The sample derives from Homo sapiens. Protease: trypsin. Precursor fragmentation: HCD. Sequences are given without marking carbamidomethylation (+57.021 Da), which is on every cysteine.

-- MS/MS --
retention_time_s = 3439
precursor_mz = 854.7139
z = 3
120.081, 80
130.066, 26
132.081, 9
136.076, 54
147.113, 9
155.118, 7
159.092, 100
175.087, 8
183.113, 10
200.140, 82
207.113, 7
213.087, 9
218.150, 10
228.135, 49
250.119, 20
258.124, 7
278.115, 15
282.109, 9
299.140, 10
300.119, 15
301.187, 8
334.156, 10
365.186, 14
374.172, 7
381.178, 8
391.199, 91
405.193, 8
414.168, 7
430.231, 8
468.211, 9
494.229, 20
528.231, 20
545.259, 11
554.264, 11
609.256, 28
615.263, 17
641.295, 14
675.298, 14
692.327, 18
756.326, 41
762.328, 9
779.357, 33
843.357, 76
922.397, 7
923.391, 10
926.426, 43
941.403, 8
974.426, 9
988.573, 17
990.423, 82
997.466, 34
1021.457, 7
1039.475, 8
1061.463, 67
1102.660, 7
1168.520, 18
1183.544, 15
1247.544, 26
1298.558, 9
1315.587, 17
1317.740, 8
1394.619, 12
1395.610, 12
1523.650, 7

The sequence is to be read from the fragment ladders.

The neutral mass is 2561.120 Da for the 3+ precursor at m/z 854.7139.

y ions: C-terminus first, starting mass water plus a proton (19.018):
y1 147.113: +128.095 = K
y2 218.150: +71.037 = A
y3 365.186: +147.036 = M(+15.99)
y4 494.229: +129.043 = E
y5 609.256: +115.027 = D
y6 756.326: +147.070 = F
y7 843.357: +87.031 = S
y8 990.423: +147.066 = F
y9 1061.463: +71.040 = A
y10 1247.544: +186.081 = W
y11 1394.619: +147.075 = F
y12 1523.650: +129.031 = E
Going from the last y ion to the whole peptide (MH+): 1038.48 = a stretch of undetermined residues

b series, N-terminal residue first, counted from a proton (1.007):
b2 228.135: +227.128 = a mass that would fit A + R, or L/I + N, or Q + V
b3 391.199: +163.064 = Y
b4 554.264: +163.065 = Y
b5 641.295: +87.031 = S
b? 1039.475: +398.180 = a stretch of undetermined residues
b? 1168.520: +129.045 = E
b? 1315.587: +147.067 = F

Combined: [gap 227.128]YYS[gap 398.180]EFWAFSFDEM(+15.99)AK. These steps give only the mass of each gap.

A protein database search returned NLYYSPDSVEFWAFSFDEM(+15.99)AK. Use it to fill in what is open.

Gap 227.128 -> NL (227.127)
Gap 398.180 -> PDSV (398.180)
Calculated mass 2561.110 Da; observed 2561.120 Da.

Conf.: very high
Peak assignments: 120.081 -> imm. F; 136.076 -> imm. Y; 147.113 -> y_1; 159.092 -> imm. W; 200.140 -> a_2; 213.087 -> internal PD; 218.150 -> y_2; 228.135 -> b_2; 258.124 -> internal WA; 282.109 -> internal SPD-H2O; 300.119 -> internal SPD; 301.187 -> y_3-CH4SO; 334.156 -> internal FW; 365.186 -> y_3; 374.172 -> b_3-NH3; 391.199 -> b_3; 405.193 -> internal FWA; 414.168 -> internal YYS; 430.231 -> y_4-CH4SO; 494.229 -> y_4; 528.231 -> internal PDSVE; 545.259 -> y_5-CH4SO; 554.264 -> b_4; 609.256 -> y_5; 641.295 -> b_5; 675.298 -> internal PDSVEF; 692.327 -> y_6-CH4SO; 756.326 -> y_6; 762.328 -> y_12++; 779.357 -> y_7-CH4SO; 843.357 -> y_7; 922.397 -> b_8-H2O; 926.426 -> y_8-CH4SO; 990.423 -> y_8; 997.466 -> y_9-CH4SO; 1021.457 -> b_9-H2O; 1039.475 -> b_9; 1061.463 -> y_9; 1168.520 -> b_10; 1183.544 -> y_10-CH4SO; 1247.544 -> y_10; 1298.558 -> b_11-NH3; 1315.587 -> b_11; 1394.619 -> y_11; 1395.610 -> y_11 isotope; 1523.650 -> y_12